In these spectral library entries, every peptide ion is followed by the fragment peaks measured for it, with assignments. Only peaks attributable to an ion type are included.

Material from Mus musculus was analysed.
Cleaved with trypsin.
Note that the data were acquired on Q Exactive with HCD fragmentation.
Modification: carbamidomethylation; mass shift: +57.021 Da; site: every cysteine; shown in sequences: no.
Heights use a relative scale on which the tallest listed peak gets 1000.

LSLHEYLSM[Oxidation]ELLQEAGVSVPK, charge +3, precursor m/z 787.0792
<peaks>
197.128 (rel. int. 33) = internal-VP
201.123 (rel. int. 30) = b2+
215.138 (rel. int. 33) = internal-EL-CO
217.064 (rel. int. 45) = internal-SM[Oxidation]-H2O
226.154 (rel. int. 137) = y2-H2O+
235.074 (rel. int. 103) = internal-SM[Oxidation]
240.097 (rel. int. 31) = internal-QE-H2O
242.148 (rel. int. 115) = internal-LQ
243.133 (rel. int. 34) = internal-EL
244.126 (rel. int. 35) = internal-GVS
244.164 (rel. int. 1000) = y2+
258.108 (rel. int. 117) = internal-QE
259.073 (rel. int. 52) = internal-M[Oxidation]E-H2O
267.108 (rel. int. 33) = internal-HE
277.084 (rel. int. 114) = internal-M[Oxidation]E
329.144 (rel. int. 58) = internal-QEA
343.233 (rel. int. 98) = y3+
364.115 (rel. int. 180) = internal-SM[Oxidation]E
371.192 (rel. int. 41) = internal-LQE
390.170 (rel. int. 41) = internal-M[Oxidation]EL
423.270 (rel. int. 38) = a4+
430.264 (rel. int. 203) = y4+
448.744 (rel. int. 67) = y9-H2O++
451.268 (rel. int. 61) = b4+
463.243 (rel. int. 31) = b8-H2O++
467.225 (rel. int. 44) = internal-SLHE
477.197 (rel. int. 67) = internal-LSM[Oxidation]E
529.334 (rel. int. 45) = y5+
536.758 (rel. int. 96) = b9-H2O++
545.760 (rel. int. 69) = b9++
552.312 (rel. int. 32) = a5+
580.305 (rel. int. 170) = b5+
586.354 (rel. int. 260) = y6+
601.278 (rel. int. 59) = b10-H2O++
610.282 (rel. int. 247) = b10++
657.390 (rel. int. 283) = y7+
657.823 (rel. int. 38) = b11-H2O++
666.827 (rel. int. 61) = b11++
667.332 (rel. int. 98) = b11++ 13C
715.371 (rel. int. 63) = a6+
725.361 (rel. int. 52) = b6-H2O+
743.369 (rel. int. 281) = b6+
768.422 (rel. int. 43) = y8-H2O+
828.458 (rel. int. 42) = a7+
838.445 (rel. int. 66) = b7-H2O+
856.453 (rel. int. 393) = b7+
896.478 (rel. int. 74) = y9-H2O+
897.464 (rel. int. 247) = y9-NH3+
914.490 (rel. int. 418) = y9+
925.473 (rel. int. 193) = b8-H2O+
943.485 (rel. int. 161) = b8+
1010.549 (rel. int. 32) = y10-NH3+
1027.574 (rel. int. 325) = y10+
1072.505 (rel. int. 89) = b9-H2O+
1090.519 (rel. int. 133) = b9+
1140.654 (rel. int. 36) = y11+
1141.667 (rel. int. 39) = y11+ 13C
1155.566 (rel. int. 72) = b10-CH4SO+
1191.572 (rel. int. 48) = a10+
1201.559 (rel. int. 42) = b10-H2O+
1219.562 (rel. int. 558) = b10+
1304.655 (rel. int. 39) = a11+
1332.646 (rel. int. 234) = b11+
1445.730 (rel. int. 92) = b12+
</peaks>
Confidence: very high, 99%

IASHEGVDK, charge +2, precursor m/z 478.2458
<peaks>
72.081 (rel. int. 126) = imm. V
84.081 (rel. int. 391) = imm. K-NH3
86.097 (rel. int. 1000) = imm. L/I
110.071 (rel. int. 290) = imm. H
129.102 (rel. int. 431) = y1-H2O+
130.086 (rel. int. 144) = y1-NH3+
147.113 (rel. int. 401) = y1+
157.134 (rel. int. 325) = a2+
185.129 (rel. int. 141) = b2+
225.098 (rel. int. 92) = internal-SH
342.668 (rel. int. 246) = y6++
386.186 (rel. int. 117) = y7++
418.229 (rel. int. 148) = y4+
421.702 (rel. int. 255) = y8++
547.274 (rel. int. 81) = y5+
684.326 (rel. int. 91) = y6+
771.352 (rel. int. 284) = y7+
842.396 (rel. int. 111) = y8+
</peaks>
Confidence: very high, 99%